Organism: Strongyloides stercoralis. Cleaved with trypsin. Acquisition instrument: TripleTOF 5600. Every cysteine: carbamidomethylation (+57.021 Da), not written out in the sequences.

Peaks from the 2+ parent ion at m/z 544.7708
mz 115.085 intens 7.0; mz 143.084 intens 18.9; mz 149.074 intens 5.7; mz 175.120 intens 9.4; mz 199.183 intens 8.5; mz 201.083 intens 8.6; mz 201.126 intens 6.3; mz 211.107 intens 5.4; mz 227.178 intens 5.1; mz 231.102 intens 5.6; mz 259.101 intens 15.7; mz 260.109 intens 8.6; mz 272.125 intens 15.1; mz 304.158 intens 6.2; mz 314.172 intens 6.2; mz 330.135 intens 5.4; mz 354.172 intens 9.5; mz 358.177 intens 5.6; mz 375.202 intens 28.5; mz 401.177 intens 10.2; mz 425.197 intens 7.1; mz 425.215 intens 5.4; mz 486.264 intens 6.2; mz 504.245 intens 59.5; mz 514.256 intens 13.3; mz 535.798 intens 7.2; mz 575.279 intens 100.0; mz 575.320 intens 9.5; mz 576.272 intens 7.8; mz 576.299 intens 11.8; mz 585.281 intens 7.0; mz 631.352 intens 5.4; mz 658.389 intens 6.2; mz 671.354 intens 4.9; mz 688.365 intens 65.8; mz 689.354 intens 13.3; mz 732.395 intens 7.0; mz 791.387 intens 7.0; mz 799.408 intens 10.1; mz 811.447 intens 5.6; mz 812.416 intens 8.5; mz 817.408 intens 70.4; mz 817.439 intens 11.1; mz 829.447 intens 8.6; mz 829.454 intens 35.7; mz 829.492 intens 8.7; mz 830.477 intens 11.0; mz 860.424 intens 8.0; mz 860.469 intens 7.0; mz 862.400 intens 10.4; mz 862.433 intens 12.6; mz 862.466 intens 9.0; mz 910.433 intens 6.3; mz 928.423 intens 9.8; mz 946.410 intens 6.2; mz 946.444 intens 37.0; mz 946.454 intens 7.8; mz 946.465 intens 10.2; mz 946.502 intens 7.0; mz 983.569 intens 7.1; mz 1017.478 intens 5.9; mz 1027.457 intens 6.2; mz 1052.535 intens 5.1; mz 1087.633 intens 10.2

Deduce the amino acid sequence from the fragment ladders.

At charge 2+, a precursor m/z of 544.7708 gives a neutral mass of 1087.527 Da.

y ladder, starting at 19.018 for water plus a proton, read from the C-terminus:
y1 175.120: +156.102 = R
y2 304.158: +129.038 = E
y3 375.202: +71.044 = A
y4 504.245: +129.043 = E
y5 575.279: +71.034 = A
y6 688.365: +113.086 = L/I
y7 817.408: +129.043 = E
y8 946.444: +129.036 = E
y9 1017.478: +71.034 = A
What remains between the final y ion and the whole peptide (MH+)? 71.06 = A

b series, reading in from the N-terminus, initial value a proton (1.007):
b2 143.084: +142.077 = possibly A + A
b3 272.125: +129.041 = E
b5 514.256: +242.131 = perhaps E + L/I, or K + N (order unknown)
b6 585.281: +71.025 = A

For the matched peptide, AAEELAEAER, the calculated mass is 1087.515 Da. Telling L from I takes more than these masses.

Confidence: confident, 99%
Peaks accounted for: 115.085 -> a2, 143.084 -> b2, 175.120 -> y1, 272.125 -> b3, 304.158 -> y2, 314.172 -> int. ELA, 358.177 -> y3-NH3, 375.202 -> y3, 504.245 -> y4, 514.256 -> b5, 575.279 -> y5, 585.281 -> b6, 688.365 -> y6, 799.408 -> y7-H2O, 817.408 -> y7, 928.423 -> y8-H2O, 946.444 -> y8, 1017.478 -> y9